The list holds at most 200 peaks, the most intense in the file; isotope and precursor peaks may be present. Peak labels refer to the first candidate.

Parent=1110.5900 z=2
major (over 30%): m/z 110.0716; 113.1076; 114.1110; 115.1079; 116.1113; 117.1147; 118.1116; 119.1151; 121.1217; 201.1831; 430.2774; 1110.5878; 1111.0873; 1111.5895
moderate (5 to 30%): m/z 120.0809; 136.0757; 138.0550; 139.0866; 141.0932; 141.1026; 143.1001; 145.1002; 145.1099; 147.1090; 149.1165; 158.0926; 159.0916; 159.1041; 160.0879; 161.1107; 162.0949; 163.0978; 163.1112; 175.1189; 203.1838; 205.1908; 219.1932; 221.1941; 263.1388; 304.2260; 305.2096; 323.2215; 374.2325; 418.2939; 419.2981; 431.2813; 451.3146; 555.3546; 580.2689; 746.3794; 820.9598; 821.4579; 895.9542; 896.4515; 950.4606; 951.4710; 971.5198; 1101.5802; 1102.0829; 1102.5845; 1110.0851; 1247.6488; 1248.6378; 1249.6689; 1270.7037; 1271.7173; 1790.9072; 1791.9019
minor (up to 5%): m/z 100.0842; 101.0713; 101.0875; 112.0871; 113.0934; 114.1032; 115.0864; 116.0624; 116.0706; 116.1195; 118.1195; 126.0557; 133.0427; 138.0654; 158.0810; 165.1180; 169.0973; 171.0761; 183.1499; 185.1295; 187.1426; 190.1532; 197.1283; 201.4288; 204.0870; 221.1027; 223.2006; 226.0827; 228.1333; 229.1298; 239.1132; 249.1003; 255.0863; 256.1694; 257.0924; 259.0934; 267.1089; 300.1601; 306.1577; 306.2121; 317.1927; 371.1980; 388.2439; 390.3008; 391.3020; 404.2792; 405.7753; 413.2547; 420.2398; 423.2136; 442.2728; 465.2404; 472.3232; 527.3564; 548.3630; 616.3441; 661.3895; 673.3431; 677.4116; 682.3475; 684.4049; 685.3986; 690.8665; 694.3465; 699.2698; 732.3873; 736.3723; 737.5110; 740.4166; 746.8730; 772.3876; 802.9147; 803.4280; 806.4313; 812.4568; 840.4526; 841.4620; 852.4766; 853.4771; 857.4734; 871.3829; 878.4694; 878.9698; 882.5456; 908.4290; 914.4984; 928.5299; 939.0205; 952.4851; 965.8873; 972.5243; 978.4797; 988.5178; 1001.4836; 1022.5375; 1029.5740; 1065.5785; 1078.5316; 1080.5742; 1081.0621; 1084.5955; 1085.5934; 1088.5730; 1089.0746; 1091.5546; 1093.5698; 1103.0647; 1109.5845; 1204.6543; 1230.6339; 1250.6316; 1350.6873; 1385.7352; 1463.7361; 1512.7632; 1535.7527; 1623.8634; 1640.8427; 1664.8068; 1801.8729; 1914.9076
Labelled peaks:
101.0713: immonium Q
112.0871: immonium R-17
113.1076: reporter ion
114.1032: reporter ion
114.1110: reporter ion
115.1079: reporter ion
116.1113: reporter ion
116.1195: reporter ion
117.1147: reporter ion
118.1116: reporter ion
118.1195: reporter ion
119.1151: reporter ion
121.1217: reporter ion
133.0427: immonium C(cam)
158.0926: y1-17
175.1189: y1
229.1298: y2-17
317.1927: y3
413.2547: y4-17
420.2398: y8-18^2
430.2774: y4
431.2813: y4 iso1
465.2404: b1
580.2689: b2
616.3441: y6
673.3431: b9-18^2
682.3475: b9^2
736.3723: b3
746.3794: b10^2
802.9147: b11^2
812.4568: y15-17^2
820.9598: y15^2
821.4579: y15^2 iso1
840.4526: y8-17
857.4734: y8
878.4694: y16^2
878.9698: y16^2 iso1
895.9542: b13^2
896.4515: b13^2 iso1
928.5299: y9
950.4606: b5
951.4710: b5 iso1
1029.5740: y10
1078.5316: b6
1101.5802: precursor-18^2
1102.0829: precursor-17^2
1102.5845: precursor-17^2 iso1
1110.5878: precursor^2
1111.0873: precursor^2 iso1
1111.5895: precursor^2 iso2
1270.7037: y12
1271.7173: y12 iso1
1385.7352: y13
1623.8634: y15-17
1790.9072: b13
1791.9019: b13 iso1
Peptide candidates:
1) [iTRAQ8plex]-C[Carbamidomethyl]DRVDQLTAQLADLAAR, almost certain
Elemental formula: C85[13C]7H158N29[15N]O31S
Intensity explained: 62%
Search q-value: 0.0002
Organism: Homo sapiens
Precursor neutral mass: 2219.165 Da
Order taken from the database: A12-D13

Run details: This sample is of Homo sapiens origin. Sample conditions: material: uterosacral ligament connective tissue. The proteins had been digested by trypsin. Spectra from Q Exactive.